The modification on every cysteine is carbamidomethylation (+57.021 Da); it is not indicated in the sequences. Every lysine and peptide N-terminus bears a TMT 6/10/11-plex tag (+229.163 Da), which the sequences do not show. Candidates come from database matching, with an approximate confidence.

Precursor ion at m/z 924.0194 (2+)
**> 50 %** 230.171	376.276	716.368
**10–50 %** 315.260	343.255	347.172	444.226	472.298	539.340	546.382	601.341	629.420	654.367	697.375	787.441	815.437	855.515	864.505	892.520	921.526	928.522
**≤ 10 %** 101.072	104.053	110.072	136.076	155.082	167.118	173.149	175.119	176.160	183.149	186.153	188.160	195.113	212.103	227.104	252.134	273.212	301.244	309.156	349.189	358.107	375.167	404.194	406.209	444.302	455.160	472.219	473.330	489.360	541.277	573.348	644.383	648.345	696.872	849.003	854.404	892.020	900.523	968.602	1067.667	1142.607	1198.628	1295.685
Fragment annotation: [(376.276, "y1 +K"), (489.360, "y2 +I"), (546.382, "y3 +G"), (343.255, "b1 +L"), (472.298, "b2 +E"), (601.341, "b3 +E"), (716.368, "b4 +D"), (815.437, "b5 +V"), (928.522, "b6 +L"), (629.420, "y4-CH4SO"), (855.515, "y6-CH4SO"), (968.602, "y7-CH4SO"), (1067.667, "y8-CH4SO"), (315.260, "a1"), (444.302, "a2"), (573.348, "a3"), (787.441, "a5"), (900.523, "a6"), (892.020, "p-CH4SO^2"), (104.053, "imm M"), (230.171, "tag ion"), (892.520, "p-CH4SO^2 iso1")]
Best hit: LEEDVLPEM(ox)GIK (99%)
Mods: oxidation on M9; Molecular formula: C76[13C]8H141N15[15N]2O26S; Monoisotopic mass: 1846.0163 Da; Share of listed intensity explained: 63%; Source protein: Serine protease inhibitor A3K (Serpina3k, P07759); Protein positions: 323-334; Protein's organism: Mus musculus; Precursor neutral mass: 1846.024 Da

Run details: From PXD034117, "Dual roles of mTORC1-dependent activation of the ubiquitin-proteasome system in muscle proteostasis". The material is from Mus musculus. Peptides were produced with trypsin as the protease. The peptides were measured on Q Exactive HF.